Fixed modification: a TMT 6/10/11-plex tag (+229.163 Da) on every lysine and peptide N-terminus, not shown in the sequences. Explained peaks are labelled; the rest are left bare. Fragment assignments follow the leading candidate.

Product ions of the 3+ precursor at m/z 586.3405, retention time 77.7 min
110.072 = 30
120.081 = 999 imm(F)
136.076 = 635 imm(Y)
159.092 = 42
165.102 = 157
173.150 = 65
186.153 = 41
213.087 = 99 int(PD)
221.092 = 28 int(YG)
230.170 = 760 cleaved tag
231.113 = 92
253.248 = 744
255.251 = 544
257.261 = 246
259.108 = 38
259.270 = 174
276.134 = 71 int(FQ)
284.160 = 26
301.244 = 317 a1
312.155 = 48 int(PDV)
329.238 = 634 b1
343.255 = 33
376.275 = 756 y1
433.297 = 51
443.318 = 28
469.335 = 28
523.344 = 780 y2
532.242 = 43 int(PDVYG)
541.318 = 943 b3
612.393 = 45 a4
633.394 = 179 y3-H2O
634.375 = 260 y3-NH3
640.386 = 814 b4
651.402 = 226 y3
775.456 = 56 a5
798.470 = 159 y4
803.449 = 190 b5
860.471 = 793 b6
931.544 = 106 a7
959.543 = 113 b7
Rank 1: VPDVYGVFQFK (99%)
Formula: C80[13C]8H131N15[15N]2O20; Theoretical neutral mass: 1755.9965 Da; Intensity explained: 79%; Backbone bonds with an ion: 9 of 10; Protein match: Dolichyl-diphosphooligosaccharide--protein glycosyltransferase 48 kDa subunit (KIW84_074332, A0A9D4VS27); Species: Pisum sativum; Observed mass: 1756.000 Da

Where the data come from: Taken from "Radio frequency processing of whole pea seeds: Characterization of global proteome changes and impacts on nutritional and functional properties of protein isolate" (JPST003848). The sample originates from Lathyrus oleraceus subsp. oleraceus. Recorded for this sample: material: seed protein isolate. Digestion was done with trypsin. Analysis was carried out on Q Exactive.